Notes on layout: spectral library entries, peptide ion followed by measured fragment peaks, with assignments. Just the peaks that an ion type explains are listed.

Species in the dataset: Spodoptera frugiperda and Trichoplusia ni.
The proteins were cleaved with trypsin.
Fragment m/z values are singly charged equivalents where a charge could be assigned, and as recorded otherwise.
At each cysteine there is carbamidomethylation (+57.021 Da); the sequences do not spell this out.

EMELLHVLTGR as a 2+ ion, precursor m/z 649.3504
  110.071 31% = Imm-H
  158.092 5% = y1-NH3
  175.119 18% = y1
  197.128 5% = internal-LT-H2O
  199.180 30% = internal-LL-CO
  209.139 6% = internal-HV-CO
  215.138 9% = internal-LT
  223.155 3% = internal-LH-CO
  227.175 8% = internal-LL
  232.140 6% = y2
  233.095 22% = a2
  237.135 10% = internal-HV
  243.080 18% = b2-H2O
  243.133 11% = internal-EL
  251.150 8% = internal-LH
  261.091 20% = b2
  316.160 3% = y3-NH3
  333.187 11% = y3
  350.218 7% = internal-LHV
  364.234 3% = internal-LLH
  372.122 21% = b3-H2O
  374.174 5% = internal-MEL
  390.132 25% = b3
  446.272 32% = y4
  485.202 5% = b4-H2O
  503.217 5% = b4
  545.340 42% = y5
  665.379 4% = y6-NH3
  682.398 100% = y6
  735.347 4% = b6-H2O
  753.359 5% = b6
  795.483 45% = y7
  908.567 22% = y8
  1019.598 5% = y9-H2O
  1037.612 21% = y9
  1168.651 4% = y10
Confidence: 99%

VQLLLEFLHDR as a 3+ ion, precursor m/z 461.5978
  110.072 21% = Imm-H
  120.081 57% = Imm-F
  158.092 3% = y1-NH3
  175.119 76% = y1
  199.180 88% = internal-LL-CO
  200.139 7% = a2
  211.108 35% = b2-NH3
  214.106 7% = y3^2
  214.155 18% = internal-QL-CO
  215.138 14% = internal-LE-CO
  227.175 50% = internal-LL
  228.134 48% = b2
  242.150 7% = internal-QL
  243.133 24% = internal-LE
  290.146 15% = y2
  341.219 5% = b3
  390.202 7% = internal-LEF
  399.697 9% = y6-H2O^2
  410.177 9% = y3-NH3
  427.205 43% = y3
  540.289 40% = y4
  687.357 83% = y5
  798.385 15% = y6-H2O
  816.399 94% = y6
  929.484 100% = y7
  1042.570 24% = y8
Confidence: 99%

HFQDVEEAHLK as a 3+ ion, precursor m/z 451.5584
  110.071 100% = Imm-H
  120.081 30% = Imm-F
  129.102 34% = y1-H2O
  130.086 16% = y1-NH3
  147.113 19% = y1
  209.105 12% = internal-AH
  223.155 9% = internal-HL-CO
  251.151 18% = internal-HL
  257.140 22% = a2
  260.197 12% = y2
  285.134 51% = b2
  320.135 9% = internal-EAH-H2O
  322.187 8% = internal-AHL
  338.145 20% = internal-EAH
  391.160 8% = internal-FQD
  395.183 31% = b3-H2O
  397.255 12% = y3
  413.192 15% = b3
  467.188 12% = internal-EEAH
  468.293 13% = y4
  528.219 80% = b4
  579.326 9% = y5-H2O
  597.338 15% = y5
  599.292 14% = y10-H2O^2
  627.287 11% = b5
  708.366 12% = y6-H2O
  726.378 17% = y6
Confidence: 99%

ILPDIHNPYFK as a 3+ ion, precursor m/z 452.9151
  110.072 28% = Imm-H
  120.081 26% = Imm-F
  129.102 30% = y1-H2O
  130.086 24% = y1-NH3
  136.076 13% = Imm-Y
  147.113 32% = y1
  185.092 15% = internal-PD-CO
  199.181 100% = a2
  212.103 4% = internal-NP
  213.087 56% = internal-PD
  223.156 3% = internal-IH-CO
  227.176 19% = b2
  233.128 9% = internal-PY-CO
  251.150 12% = internal-IH
  252.109 24% = internal-HN
  261.123 12% = internal-PY
  276.171 6% = y2-H2O
  294.181 37% = y2
  326.171 8% = internal-LPD
  365.193 7% = internal-IHN
  366.176 6% = internal-DIH
  375.166 9% = internal-NPY
  408.192 5% = internal-PYF
  457.244 7% = y3
  463.233 13% = internal-PDIH
  480.218 8% = internal-DIHN
  512.226 4% = internal-HNPY
  522.234 2% = internal-NPYF
  554.298 49% = y4
  577.273 40% = internal-PDIHN
  651.316 5% = y5-NH3
  668.341 23% = y5
  674.325 15% = internal-PDIHNP
  805.400 41% = y6
  918.483 18% = y7
  1033.511 18% = y8
  1112.551 3% = y9-H2O
  1130.562 21% = y9
Confidence: 99%

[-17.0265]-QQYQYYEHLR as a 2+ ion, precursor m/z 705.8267
  110.072 17% = Imm-H
  136.076 100% = Imm-Y
  175.119 44% = y1
  212.103 8% = a2
  240.098 22% = b2
  288.203 11% = y2
  403.161 17% = b3
  425.263 21% = y3
  554.307 16% = y4
  717.368 34% = y5
  880.430 38% = y6
  991.464 20% = y7-NH3
  1008.491 13% = y7
Confidence: 99%